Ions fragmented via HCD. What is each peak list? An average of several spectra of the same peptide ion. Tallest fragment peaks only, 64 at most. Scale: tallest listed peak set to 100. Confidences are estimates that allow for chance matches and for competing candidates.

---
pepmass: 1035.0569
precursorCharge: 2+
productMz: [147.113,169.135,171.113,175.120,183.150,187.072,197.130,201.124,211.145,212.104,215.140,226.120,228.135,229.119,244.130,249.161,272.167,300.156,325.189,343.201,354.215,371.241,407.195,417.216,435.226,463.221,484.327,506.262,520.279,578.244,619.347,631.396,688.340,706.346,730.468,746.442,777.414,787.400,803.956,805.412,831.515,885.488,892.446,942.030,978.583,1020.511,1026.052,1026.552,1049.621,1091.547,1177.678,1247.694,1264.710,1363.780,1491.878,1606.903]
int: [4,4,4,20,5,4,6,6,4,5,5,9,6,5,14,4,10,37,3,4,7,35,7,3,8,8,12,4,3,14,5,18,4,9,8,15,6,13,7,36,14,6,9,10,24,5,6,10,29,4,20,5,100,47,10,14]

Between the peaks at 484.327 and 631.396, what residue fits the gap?
The spacing of 147.069 matches phenylalanine (F), whose residue mass is 147.068.

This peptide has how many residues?
A total of 18 residues.

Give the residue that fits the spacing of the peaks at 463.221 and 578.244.
Gap: 115.023 | Match: aspartate (D) | Residue mass: 115.027

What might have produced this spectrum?
ADLYDKVSQAFTVFLPVR
ID confidence: 99%
Lower-ranked matches: none

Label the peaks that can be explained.
y11 1264.710; y12 1363.780; b3 300.156; b7 805.412; y3 371.241; y9 1049.621; y8 978.583; y1 175.120; y10 1177.678; y5 631.396; y13++ 746.442; y7 831.515; internal DK 244.130; b5 578.244; y14 1606.903; b7-H2O 787.400; y4 484.327; p-NH3++ 1026.552; y16++ 942.030; y13 1491.878; b8 892.446; b6 706.346; b4 463.221; y6 730.468; a4 435.226; y14++ 803.956; internal YDK 407.195; y3-NH3 354.215; p-H2O++ 1026.052; internal TV 201.124; y15++ 885.488; a7 777.414; internal PV 197.130; internal DL 229.119; y11-NH3 1247.694; b9 1020.511; internal LP-CO 183.150; b2 187.072; internal LP 211.145; b6-H2O 688.340; b10 1091.547; internal YDKV 506.262; internal PV-CO 169.135; internal DKV 343.201; internal LYDK 520.279